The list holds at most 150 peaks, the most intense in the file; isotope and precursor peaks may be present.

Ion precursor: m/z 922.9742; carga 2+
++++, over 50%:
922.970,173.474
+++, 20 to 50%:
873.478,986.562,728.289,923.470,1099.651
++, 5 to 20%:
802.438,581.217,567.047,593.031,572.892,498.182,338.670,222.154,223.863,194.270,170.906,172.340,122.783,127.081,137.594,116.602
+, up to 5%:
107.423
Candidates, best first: {"(pyro)-QQEETFLLAKEERQL": "90%"}
PTMs: cyclisation to pyroglutamate on the N-terminus; Precursor error: +1.2 ppm; Intensity explained: 64%; Backbone bonds with an ion: 5 of 14; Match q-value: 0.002; Protein: Next to BRCA1 gene 1 protein (NBR1, Q14596); Position in protein: 506-520; Observed mass: 1843.934 Da
Peak annotations: 498.182 -> b4, 581.217 -> b5-H2O, 728.289 -> b6-H2O, 802.438 -> y6, 873.478 -> y7, 922.970 -> parent++, 923.470 -> parent++ isotope, 986.562 -> y8, 1099.651 -> y9

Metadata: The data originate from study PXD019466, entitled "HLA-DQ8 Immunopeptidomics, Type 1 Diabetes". Organism: Homo sapiens. Peptides presented by HLA-DQ8 were immunopurified from one EBV-transformed B lymphoblastoid cell line to identify linear, spliced and modified peptides. The design is a single sample split into HPLC fractions, with no comparison between conditions. The sample: material: B lymphoblastoid cells (EBV-transformed), HLA-DQ8 immunopurified peptides; extract: anti-HLA-DQ immunoaffinity, acid elution. Proteolytic digestion was not part of the sample preparation. Instrument = Orbitrap Fusion.